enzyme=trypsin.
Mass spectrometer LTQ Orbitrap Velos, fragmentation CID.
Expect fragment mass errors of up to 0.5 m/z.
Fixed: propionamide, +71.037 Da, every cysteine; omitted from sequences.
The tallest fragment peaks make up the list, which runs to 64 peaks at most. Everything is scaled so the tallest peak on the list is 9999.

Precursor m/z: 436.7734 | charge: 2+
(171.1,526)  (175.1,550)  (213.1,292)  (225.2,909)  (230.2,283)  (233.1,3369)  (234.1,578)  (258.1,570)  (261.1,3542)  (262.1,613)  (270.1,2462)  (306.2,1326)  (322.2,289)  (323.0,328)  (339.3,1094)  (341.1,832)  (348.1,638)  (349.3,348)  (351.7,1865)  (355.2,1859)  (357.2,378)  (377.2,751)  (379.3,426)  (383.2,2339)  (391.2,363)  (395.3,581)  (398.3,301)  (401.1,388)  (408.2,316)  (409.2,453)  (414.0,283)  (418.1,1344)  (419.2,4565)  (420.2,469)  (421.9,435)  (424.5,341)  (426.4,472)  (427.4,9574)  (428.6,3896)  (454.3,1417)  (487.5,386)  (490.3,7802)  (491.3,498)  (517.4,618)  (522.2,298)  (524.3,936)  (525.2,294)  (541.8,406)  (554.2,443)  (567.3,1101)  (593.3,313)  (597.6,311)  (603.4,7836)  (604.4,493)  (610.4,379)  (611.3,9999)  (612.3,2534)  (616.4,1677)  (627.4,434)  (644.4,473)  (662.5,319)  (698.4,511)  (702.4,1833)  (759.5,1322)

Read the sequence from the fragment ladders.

Charge 2+ and m/z 436.7734 put the neutral mass of the precursor at 871.532 Da.

y ladder from the C-terminus, baseline water + proton = 19.018:
y1 175.1: +156.1 = R
y2 306.2: +131.1 = M
y3 419.2: +113.0 = L/I
y4 490.3: +71.1 = A
y5 603.4: +113.1 = L/I
y6 702.4: +99.0 = V
y7 759.5: +57.1 = G
From the last y ion to the intact peptide (MH+): 113.0 = L/I

The b ions, taken from the N-terminus, build up from a proton (1.007):
b2 171.1: +170.1 = a gap that may be A + V, or G + L/I (this step gives no order)
b3 270.1: +99.0 = V
b4 383.2: +113.1 = L/I
b5 454.3: +71.1 = A
b6 567.3: +113.0 = L/I
b7 698.4: +131.1 = M
Remainder from the last b ion to MH+ minus water: 156.1 = R

The peptide in the match is LGVIALMR, at 871.531 Da by calculation. Caveat: nothing in these steps tells L from I.

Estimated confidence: confident, 99%
Annotated peaks:
171.1 b2
175.1 y1
270.1 b3
306.2 y2
351.7 y6++
355.2 a4
383.2 b4
419.2 y3
420.2 y3 iso1
427.4 precursor-H2O++
428.6 precursor-NH3++
454.3 b5
490.3 y4
491.3 y4 iso1
567.3 b6
603.4 y5
604.4 y5 iso1
698.4 b7
702.4 y6
759.5 y7